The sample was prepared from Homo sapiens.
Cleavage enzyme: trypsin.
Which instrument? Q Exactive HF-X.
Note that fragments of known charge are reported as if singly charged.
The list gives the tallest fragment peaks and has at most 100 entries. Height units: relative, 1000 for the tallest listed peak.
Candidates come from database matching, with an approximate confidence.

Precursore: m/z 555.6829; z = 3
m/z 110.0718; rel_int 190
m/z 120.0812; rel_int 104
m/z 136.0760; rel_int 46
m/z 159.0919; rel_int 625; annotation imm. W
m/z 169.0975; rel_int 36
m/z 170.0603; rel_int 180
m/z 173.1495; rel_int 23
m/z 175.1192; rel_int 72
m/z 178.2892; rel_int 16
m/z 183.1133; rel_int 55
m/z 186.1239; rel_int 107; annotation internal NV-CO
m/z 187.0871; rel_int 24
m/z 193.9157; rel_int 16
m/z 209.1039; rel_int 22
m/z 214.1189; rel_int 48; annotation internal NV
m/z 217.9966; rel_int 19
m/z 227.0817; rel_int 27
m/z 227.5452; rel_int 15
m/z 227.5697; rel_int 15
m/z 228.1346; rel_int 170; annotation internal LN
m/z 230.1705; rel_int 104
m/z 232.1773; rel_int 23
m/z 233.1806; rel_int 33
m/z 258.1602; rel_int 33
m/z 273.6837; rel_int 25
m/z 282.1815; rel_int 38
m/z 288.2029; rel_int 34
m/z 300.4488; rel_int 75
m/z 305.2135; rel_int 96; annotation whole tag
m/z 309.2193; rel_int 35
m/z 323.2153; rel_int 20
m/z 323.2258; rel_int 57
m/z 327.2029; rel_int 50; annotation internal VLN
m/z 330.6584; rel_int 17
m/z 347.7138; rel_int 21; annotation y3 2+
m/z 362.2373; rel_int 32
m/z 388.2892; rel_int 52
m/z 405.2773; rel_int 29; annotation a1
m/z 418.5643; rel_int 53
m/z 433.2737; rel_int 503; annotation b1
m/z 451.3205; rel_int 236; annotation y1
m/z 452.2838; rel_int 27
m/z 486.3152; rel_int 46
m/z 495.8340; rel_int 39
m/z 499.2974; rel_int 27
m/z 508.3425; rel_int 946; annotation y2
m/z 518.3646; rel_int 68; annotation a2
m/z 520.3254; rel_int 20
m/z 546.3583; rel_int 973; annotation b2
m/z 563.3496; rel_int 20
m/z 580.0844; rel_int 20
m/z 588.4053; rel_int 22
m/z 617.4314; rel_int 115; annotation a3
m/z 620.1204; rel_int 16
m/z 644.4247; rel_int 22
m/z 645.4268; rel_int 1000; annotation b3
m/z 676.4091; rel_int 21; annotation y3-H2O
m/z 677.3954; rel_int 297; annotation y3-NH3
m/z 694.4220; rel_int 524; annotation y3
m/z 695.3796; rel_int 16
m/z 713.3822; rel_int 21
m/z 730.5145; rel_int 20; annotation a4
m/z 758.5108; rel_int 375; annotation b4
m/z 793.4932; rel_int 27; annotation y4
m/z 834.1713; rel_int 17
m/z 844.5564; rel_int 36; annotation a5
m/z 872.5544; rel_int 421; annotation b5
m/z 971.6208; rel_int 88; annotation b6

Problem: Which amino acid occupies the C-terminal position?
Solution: Lysine [K].

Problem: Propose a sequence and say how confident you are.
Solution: {"[TMTpro]-QLVLNVWGK[TMTpro]": "very high, 99%"}